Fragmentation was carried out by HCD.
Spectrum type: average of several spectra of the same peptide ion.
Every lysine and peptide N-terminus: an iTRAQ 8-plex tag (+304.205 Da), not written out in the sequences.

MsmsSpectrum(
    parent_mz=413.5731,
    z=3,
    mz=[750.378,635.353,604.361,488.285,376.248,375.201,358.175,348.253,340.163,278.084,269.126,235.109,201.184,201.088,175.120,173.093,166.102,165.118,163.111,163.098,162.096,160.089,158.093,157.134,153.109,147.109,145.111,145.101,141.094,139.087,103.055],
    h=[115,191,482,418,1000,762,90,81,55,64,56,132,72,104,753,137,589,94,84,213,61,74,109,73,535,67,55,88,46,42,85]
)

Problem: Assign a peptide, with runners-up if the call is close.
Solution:
1. ALDFIAER - near certain, 99%

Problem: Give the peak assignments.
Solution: 158.093 [y1-NH3]; 173.093 [internal AE-CO]; 175.120 [y1]; 201.088 [internal AE]; 348.253 [a1]; 358.175 [y3-NH3]; 375.201 [y3]; 376.248 [b1]; 488.285 [y4]; 604.361 [b3]; 635.353 [y5]; 750.378 [y6]

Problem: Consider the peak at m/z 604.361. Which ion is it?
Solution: At m/z 604.361 the ion is b3, which denotes the first 3 residues (ALD), charge 1+.

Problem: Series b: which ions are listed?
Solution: b1 and b3.

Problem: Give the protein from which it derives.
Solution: Glutamate--tRNA ligase (gltX, P04805), residues 460 to 467.

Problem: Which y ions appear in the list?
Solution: y1, y3, y4, y5 and y6.